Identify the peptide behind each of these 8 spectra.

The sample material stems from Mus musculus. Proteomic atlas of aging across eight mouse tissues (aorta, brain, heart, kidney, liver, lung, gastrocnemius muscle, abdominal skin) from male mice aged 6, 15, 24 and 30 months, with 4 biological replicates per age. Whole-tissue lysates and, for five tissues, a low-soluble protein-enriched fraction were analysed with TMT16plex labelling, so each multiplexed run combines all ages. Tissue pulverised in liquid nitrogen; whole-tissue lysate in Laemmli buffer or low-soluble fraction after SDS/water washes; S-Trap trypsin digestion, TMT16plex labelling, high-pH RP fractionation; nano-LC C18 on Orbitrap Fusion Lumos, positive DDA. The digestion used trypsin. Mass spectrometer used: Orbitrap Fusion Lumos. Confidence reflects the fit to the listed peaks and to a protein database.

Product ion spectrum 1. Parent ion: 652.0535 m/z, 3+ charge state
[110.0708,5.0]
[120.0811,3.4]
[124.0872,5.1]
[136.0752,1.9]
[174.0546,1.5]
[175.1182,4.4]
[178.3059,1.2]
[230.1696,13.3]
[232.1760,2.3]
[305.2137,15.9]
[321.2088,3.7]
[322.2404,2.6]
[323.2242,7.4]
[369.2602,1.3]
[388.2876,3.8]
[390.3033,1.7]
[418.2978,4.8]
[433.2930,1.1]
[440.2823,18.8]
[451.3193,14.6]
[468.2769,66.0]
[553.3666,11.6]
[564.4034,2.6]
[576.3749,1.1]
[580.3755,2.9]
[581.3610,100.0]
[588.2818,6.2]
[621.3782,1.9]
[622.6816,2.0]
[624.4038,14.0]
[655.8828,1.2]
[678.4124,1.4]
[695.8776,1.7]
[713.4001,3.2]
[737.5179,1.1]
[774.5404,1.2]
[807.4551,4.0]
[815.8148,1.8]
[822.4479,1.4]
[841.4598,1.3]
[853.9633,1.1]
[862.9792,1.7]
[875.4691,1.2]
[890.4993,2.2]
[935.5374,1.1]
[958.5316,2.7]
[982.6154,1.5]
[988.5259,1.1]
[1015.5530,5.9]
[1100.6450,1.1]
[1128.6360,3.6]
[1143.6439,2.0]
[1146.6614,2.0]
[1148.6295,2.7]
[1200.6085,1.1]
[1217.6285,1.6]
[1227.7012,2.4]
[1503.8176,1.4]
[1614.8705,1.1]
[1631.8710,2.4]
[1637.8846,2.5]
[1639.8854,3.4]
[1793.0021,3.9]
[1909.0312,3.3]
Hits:
#1 [+304.2071]-K[+304.2071]QTFQC[+45.9877]LK[+304.2071] (probable)
Protein's organism: Mus musculus; Precursor neutral mass: 1953.139 Da
Peak annotations: [(451.3193, "y1"), (564.4034, "y2"), (713.4001, "y3"), (841.4598, "y4"), (988.5259, "y5"), (1217.6285, "y7"), (737.5179, "b1"), (369.2602, "b1²⁺"), (433.2930, "b2²⁺"), (621.3782, "b5²⁺"), (695.8776, "b6²⁺"), (1503.8176, "b7"), (1200.6085, "y7-NH3"), (120.0811, "immonium F"), (305.2137, "tag ion")]

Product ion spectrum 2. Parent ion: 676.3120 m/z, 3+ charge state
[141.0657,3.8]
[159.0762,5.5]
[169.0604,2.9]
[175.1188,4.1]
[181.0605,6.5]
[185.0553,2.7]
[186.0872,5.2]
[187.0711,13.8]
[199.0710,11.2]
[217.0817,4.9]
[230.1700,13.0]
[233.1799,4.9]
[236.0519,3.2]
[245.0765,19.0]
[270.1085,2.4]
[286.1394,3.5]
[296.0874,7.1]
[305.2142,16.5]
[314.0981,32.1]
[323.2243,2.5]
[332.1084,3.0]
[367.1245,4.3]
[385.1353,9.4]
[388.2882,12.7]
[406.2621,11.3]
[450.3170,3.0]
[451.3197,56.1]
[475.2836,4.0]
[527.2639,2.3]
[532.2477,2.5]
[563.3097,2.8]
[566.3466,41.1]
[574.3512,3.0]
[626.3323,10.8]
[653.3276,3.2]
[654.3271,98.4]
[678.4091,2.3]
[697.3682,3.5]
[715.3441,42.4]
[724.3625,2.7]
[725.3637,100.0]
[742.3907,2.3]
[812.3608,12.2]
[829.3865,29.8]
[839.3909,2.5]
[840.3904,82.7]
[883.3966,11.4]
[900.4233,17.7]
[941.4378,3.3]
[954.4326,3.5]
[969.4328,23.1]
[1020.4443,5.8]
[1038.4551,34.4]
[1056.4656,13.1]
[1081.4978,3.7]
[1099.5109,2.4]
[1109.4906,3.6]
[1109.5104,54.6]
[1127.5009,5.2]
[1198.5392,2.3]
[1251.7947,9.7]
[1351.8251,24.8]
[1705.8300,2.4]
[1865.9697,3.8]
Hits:
#1 [+304.2071]-TC[+45.9877]VADESAANC[+45.9877]DK[+304.2071] (probable)
Protein's organism: Mus musculus; Precursor neutral mass: 2025.914 Da
Peak annotations: [(451.3197, "y1"), (566.3466, "y2"), (715.3441, "y3"), (829.3865, "y4"), (900.4233, "y5"), (406.2621, "b1"), (654.3271, "b3"), (725.3637, "b4"), (840.3904, "b5"), (969.4328, "b6"), (1056.4656, "b7"), (1127.5009, "b8"), (1198.5392, "b9"), (812.3608, "y4-NH3"), (883.3966, "y5-NH3"), (954.4326, "y6-NH3"), (1038.4551, "b7-H2O"), (1109.4906, "b8-H2O"), (527.2639, "a2"), (626.3323, "a3"), (697.3682, "a4"), (941.4378, "a6"), (1099.5109, "a8"), (141.0657, "internal SA-H2O"), (159.0762, "internal SA"), (186.0872, "internal AN"), (187.0711, "internal AD"), (199.0710, "internal ES-H2O"), (217.0817, "internal ES"), (245.0765, "internal DE"), (286.1394, "internal VAD"), (314.0981, "internal DES-H2O"), (332.1084, "internal DES"), (305.2142, "tag ion")]

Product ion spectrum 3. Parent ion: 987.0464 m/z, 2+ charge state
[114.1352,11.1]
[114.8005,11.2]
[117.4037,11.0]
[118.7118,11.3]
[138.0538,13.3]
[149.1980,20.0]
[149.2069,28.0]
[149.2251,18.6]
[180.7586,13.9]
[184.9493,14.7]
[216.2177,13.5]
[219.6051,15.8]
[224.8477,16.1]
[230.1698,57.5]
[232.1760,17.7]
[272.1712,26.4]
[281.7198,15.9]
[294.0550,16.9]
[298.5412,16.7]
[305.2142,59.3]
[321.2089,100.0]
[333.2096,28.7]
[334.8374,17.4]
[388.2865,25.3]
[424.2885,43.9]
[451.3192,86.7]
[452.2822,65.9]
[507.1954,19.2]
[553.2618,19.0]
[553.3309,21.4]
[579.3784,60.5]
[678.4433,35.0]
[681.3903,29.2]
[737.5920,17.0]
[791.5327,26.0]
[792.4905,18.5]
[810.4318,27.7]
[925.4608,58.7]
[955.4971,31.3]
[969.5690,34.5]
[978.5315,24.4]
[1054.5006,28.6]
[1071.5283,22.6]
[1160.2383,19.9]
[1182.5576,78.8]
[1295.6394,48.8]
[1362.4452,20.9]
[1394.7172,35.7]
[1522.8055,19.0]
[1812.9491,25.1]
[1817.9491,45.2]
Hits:
#1 (tmtpro)-FTQEDEQLVQK(tmtpro) (confident)
Calculated monoisotopic mass: 1972.0763 Da; Explained intensity: 47%; Protein's organism: Mus musculus; Precursor neutral mass: 1972.078 Da; Order not fixed by the main ion series: none
Peak annotations: [(451.3192, "y1"), (579.3784, "y2"), (678.4433, "y3"), (791.5327, "y4"), (452.2822, "b1"), (553.3309, "b2"), (681.3903, "b3"), (810.4318, "b4"), (925.4608, "b5"), (1054.5006, "b6"), (1182.5576, "b7"), (1295.6394, "b8"), (1394.7172, "b9"), (424.2885, "a1"), (978.5315, "prec-NH3²⁺"), (305.2142, "tag ion")]

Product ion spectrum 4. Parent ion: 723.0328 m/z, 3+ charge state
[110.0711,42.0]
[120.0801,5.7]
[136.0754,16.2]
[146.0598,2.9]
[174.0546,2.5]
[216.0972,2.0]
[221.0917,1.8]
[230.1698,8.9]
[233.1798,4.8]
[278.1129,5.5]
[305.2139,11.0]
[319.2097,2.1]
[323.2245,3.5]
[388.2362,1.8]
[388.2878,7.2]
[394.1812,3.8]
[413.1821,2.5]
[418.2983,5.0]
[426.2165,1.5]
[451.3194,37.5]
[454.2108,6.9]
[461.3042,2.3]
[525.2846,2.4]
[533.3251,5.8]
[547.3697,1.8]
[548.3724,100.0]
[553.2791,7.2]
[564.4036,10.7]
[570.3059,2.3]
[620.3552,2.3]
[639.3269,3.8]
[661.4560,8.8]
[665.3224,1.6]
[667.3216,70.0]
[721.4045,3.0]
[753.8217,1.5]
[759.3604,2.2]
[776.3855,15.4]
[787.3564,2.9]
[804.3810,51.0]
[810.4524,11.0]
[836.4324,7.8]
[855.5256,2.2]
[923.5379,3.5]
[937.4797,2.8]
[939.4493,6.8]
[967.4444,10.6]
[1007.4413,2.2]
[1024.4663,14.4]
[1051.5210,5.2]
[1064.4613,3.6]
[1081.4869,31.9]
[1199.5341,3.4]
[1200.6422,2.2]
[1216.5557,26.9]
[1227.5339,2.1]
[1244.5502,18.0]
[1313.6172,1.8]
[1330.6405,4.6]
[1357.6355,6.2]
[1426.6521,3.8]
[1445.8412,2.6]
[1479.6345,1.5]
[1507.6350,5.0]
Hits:
#1 [+304.2071]-C[+45.9877]VNHYGGYLC[+45.9877]LPK[+304.2071] (probable)
Protein's organism: Mus musculus; Precursor neutral mass: 2166.077 Da
Peak annotations: [(451.3194, "y1"), (548.3724, "y2"), (661.4560, "y3"), (810.4524, "y4"), (923.5379, "y5"), (1200.6422, "y8"), (454.2108, "b1"), (553.2791, "b2"), (667.3216, "b3"), (804.3810, "b4"), (967.4444, "b5"), (1024.4663, "b6"), (1081.4869, "b7"), (1244.5502, "b8"), (1357.6355, "b9"), (753.8217, "b10²⁺"), (787.3564, "b4-NH3"), (394.1812, "b4-NH3²⁺"), (1007.4413, "b6-NH3"), (1064.4613, "b7-NH3"), (1227.5339, "b8-NH3"), (426.2165, "a1"), (525.2846, "a2"), (639.3269, "a3"), (776.3855, "a4"), (939.4493, "a5"), (1216.5557, "a8"), (221.0917, "internal YG"), (278.1129, "internal YGG"), (110.0711, "immonium H"), (136.0754, "immonium Y"), (305.2139, "tag ion")]

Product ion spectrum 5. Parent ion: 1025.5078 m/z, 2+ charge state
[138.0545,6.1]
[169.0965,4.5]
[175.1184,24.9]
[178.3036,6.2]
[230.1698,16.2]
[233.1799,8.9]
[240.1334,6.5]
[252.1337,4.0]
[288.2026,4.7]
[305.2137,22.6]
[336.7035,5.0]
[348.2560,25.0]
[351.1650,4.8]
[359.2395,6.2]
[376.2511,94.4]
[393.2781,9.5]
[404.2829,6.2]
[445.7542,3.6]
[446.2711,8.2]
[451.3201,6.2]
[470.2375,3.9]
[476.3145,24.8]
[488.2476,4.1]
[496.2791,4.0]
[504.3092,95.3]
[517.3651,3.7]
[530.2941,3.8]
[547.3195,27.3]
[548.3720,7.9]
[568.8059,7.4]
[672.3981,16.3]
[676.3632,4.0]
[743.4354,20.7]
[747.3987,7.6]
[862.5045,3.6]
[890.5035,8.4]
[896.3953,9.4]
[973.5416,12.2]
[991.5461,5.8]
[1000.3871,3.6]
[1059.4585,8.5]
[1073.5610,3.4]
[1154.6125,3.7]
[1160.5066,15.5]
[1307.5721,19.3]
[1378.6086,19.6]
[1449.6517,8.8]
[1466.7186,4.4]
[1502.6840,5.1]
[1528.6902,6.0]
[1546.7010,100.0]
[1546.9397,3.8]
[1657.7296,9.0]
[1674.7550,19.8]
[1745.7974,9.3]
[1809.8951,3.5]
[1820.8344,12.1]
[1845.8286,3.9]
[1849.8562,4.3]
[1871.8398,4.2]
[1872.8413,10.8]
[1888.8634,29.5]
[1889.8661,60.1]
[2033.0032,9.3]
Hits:
#1 [+304.2071]-AQPAAFTYC[+45.9877]AETSALR (probable)
Precursor neutral mass: 2049.001 Da
Peak annotations: [(175.1184, "y1"), (288.2026, "y2"), (359.2395, "y3"), (446.2711, "y4"), (547.3195, "y5"), (676.3632, "y6"), (747.3987, "y7"), (896.3953, "y8"), (1059.4585, "y9"), (1160.5066, "y10"), (1307.5721, "y11"), (1378.6086, "y12"), (1449.6517, "y13"), (1546.7010, "y14"), (1674.7550, "y15"), (376.2511, "b1"), (504.3092, "b2"), (672.3981, "b4"), (743.4354, "b5"), (890.5035, "b6"), (991.5461, "b7"), (1154.6125, "b8"), (530.2941, "y5-NH3"), (1528.6902, "y14-H2O"), (1657.7296, "y15-NH3"), (973.5416, "b7-H2O"), (348.2560, "a1"), (476.3145, "a2"), (862.5045, "a6"), (169.0965, "internal PA"), (240.1334, "internal PAA"), (488.2476, "internal PAAFT"), (305.2137, "tag ion")]

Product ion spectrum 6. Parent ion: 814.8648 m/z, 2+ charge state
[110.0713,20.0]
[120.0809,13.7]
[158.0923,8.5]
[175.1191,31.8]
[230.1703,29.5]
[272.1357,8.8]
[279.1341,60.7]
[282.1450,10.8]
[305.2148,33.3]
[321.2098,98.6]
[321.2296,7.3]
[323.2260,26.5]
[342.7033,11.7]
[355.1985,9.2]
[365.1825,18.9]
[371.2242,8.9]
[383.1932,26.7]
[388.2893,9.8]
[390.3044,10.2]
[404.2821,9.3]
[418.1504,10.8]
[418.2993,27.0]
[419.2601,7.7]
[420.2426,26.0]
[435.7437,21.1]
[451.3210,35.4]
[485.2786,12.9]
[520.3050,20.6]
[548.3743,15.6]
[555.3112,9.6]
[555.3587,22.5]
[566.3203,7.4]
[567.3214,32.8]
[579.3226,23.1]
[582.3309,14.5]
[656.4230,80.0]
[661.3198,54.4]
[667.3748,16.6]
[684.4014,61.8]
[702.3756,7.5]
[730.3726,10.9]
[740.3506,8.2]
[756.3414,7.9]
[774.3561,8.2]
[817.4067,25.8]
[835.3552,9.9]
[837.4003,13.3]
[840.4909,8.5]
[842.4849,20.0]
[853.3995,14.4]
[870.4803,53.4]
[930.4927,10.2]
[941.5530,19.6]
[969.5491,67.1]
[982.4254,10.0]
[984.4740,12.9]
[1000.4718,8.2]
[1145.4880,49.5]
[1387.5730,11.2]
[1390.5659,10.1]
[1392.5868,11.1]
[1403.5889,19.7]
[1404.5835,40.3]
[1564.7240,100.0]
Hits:
#1 [+304.2071]-DYFSLM[+15.9949]NC[+45.9877]NR (probable)
Protein's organism: Mus musculus; Precursor neutral mass: 1627.715 Da
Peak annotations: [(175.1191, "y1"), (420.2426, "b1"), (730.3726, "b3"), (817.4067, "b4"), (930.4927, "b5"), (158.0923, "y1-NH3"), (272.1357, "y2-NH3"), (835.3552, "y7-CH4SO"), (982.4254, "y8-CH4SO"), (1145.4880, "y9-CH4SO"), (555.3112, "a2"), (702.3756, "a3"), (120.0809, "immonium F"), (305.2148, "tag ion")]

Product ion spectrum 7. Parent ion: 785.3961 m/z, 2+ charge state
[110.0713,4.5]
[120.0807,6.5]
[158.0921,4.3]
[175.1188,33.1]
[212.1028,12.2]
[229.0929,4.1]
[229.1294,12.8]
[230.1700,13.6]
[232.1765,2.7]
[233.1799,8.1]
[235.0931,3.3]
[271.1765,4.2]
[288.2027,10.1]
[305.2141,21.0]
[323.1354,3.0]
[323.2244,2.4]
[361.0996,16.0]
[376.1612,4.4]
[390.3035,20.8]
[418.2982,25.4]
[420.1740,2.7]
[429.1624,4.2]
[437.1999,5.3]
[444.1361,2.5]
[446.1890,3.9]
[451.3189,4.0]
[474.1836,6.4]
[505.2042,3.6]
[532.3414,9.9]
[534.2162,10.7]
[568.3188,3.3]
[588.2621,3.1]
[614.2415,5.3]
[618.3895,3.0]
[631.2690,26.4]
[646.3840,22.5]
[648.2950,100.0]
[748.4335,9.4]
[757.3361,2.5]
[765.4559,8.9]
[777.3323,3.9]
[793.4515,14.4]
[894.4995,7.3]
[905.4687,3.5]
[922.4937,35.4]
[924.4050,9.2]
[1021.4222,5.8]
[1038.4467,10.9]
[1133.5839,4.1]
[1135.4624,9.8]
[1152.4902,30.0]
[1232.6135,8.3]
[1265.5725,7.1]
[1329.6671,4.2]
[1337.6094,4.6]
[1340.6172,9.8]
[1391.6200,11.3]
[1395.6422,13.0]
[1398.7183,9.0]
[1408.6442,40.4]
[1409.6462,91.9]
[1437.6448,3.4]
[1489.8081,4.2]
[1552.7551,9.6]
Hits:
#1 [+304.2071]-INNFEPNC[+45.9877]LR (probable)
Protein's organism: Mus musculus; Precursor neutral mass: 1568.778 Da
Peak annotations: [(175.1188, "y1"), (288.2027, "y2"), (437.1999, "y3"), (648.2950, "y5"), (777.3323, "y6"), (924.4050, "y7"), (1038.4467, "y8"), (1152.4902, "y9"), (418.2982, "b1"), (532.3414, "b2"), (646.3840, "b3"), (793.4515, "b4"), (922.4937, "b5"), (1133.5839, "b7"), (158.0921, "y1-NH3"), (271.1765, "y2-NH3"), (420.1740, "y3-NH3"), (534.2162, "y4-NH3"), (631.2690, "y5-NH3"), (1021.4222, "y8-NH3"), (1135.4624, "y9-NH3"), (905.4687, "b5-NH3"), (390.3035, "a1"), (618.3895, "a3"), (765.4559, "a4"), (894.4995, "a5"), (212.1028, "internal PN"), (229.0929, "internal NN"), (361.0996, "internal PNC[+45.9877]"), (376.1612, "internal NNF"), (474.1836, "internal PNC[+45.9877]L"), (505.2042, "internal NNFE"), (120.0807, "immonium F"), (305.2141, "tag ion")]

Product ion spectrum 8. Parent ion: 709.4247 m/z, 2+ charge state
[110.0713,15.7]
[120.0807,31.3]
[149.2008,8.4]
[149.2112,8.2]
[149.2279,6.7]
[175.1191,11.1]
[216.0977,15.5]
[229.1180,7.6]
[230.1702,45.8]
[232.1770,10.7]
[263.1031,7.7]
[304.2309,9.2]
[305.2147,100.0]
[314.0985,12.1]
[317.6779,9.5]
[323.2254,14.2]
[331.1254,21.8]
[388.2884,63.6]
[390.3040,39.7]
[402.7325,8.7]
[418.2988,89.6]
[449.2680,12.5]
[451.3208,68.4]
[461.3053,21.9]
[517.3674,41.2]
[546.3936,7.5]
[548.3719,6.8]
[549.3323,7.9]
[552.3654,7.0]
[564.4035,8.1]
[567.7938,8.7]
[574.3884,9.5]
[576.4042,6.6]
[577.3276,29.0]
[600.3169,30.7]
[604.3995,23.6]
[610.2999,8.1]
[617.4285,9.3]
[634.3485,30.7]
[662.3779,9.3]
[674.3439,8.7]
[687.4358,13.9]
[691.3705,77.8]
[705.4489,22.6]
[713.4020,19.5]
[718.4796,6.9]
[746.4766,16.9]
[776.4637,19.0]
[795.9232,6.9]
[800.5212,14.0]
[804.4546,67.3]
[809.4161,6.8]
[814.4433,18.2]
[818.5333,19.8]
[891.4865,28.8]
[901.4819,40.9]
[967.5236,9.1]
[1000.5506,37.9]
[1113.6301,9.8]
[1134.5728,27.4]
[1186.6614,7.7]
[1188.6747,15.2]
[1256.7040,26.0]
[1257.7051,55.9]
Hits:
#1 [+304.2071]-IVSTLC[+45.9877]K[+304.2071] (probable)
Protein's organism: Mus musculus; Precursor neutral mass: 1416.835 Da
Peak annotations: [(451.3208, "y1"), (600.3169, "y2"), (713.4020, "y3"), (814.4433, "y4"), (901.4819, "y5"), (1000.5506, "y6"), (418.2988, "b1"), (517.3674, "b2"), (604.3995, "b3"), (705.4489, "b4"), (818.5333, "b5"), (967.5236, "b6"), (687.4358, "b4-H2O"), (800.5212, "b5-H2O"), (390.3040, "a1"), (576.4042, "a3"), (305.2147, "tag ion")]